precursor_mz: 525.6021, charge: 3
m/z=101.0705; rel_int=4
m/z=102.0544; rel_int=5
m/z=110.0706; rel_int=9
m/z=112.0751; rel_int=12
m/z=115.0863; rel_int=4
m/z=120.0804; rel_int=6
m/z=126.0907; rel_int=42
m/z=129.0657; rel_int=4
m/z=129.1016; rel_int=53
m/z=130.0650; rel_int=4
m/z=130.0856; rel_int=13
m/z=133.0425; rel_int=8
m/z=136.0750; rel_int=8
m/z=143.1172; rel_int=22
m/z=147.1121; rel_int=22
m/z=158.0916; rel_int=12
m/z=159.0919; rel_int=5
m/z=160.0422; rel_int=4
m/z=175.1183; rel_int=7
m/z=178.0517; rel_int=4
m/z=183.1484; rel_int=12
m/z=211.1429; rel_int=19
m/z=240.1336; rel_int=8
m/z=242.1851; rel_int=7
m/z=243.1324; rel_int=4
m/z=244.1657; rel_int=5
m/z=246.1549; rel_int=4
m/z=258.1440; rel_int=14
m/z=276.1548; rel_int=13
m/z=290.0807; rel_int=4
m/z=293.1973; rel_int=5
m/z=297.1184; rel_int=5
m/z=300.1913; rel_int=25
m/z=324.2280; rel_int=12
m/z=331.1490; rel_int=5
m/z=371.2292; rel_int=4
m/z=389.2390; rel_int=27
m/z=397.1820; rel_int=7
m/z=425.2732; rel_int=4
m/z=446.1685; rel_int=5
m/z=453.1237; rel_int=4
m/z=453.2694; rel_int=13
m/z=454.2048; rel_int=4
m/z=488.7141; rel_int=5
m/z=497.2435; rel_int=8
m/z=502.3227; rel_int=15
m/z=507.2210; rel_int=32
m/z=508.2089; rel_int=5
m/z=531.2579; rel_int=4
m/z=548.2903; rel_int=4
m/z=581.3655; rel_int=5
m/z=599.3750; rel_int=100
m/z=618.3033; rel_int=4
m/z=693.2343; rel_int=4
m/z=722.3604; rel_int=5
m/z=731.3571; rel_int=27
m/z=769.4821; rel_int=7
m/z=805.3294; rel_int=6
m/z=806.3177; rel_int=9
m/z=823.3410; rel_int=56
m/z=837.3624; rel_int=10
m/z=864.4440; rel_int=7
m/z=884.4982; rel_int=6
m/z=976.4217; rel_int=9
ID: LKEC[+57.0215]C[+57.0215]DK[+42.0106]PLLEK (90%)
Mods: carbamidomethylation on C4, carbamidomethylation on C5 and acetylation on K7 | Elemental formula: C67H115N17O22S2 | Calculated mass: 1573.7844 Da | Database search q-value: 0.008
Interpreted peaks: 599.3750 -> y_5 | 129.1016 -> y_1-18 | 126.0907 -> imm(K(ac)-17) | 389.2390 -> y_3 | 731.3571 -> y_11^2+ | 300.1913 -> y_5^2+ | 143.1172 -> imm(K(ac)) | 147.1121 -> y_1 | 211.1429 -> internal PL | 502.3227 -> y_4 | 258.1440 -> y_2-18 | 276.1548 -> y_2 | 453.2694 -> internal PLLE | 130.0856 -> y_1-17 | 183.1484 -> internal PL-28 | 324.2280 -> internal PLL | 806.3177 -> b_6 | 976.4217 -> b_7 | 133.0425 -> imm(C(cam)) | 769.4821 -> y_6 | 242.1851 -> b_2 | 102.0544 -> imm(E) | 446.1685 -> internal C[+57.0215]DK[+42.0106] | 581.3655 -> y_5-18 | 488.7141 -> b_7^2+ | 243.1324 -> internal LE | 290.0807 -> internal EC[+57.0215] | 531.2579 -> b_4 | 371.2292 -> b_3

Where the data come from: Sample source (organism): Mus musculus. The sample: material: keratinocytes; genotype: Cre-inducible TurboID-MAP3K1 transgenic. Protease: trypsin. Which instrument and fragmentation? Orbitrap Eclipse and HCD.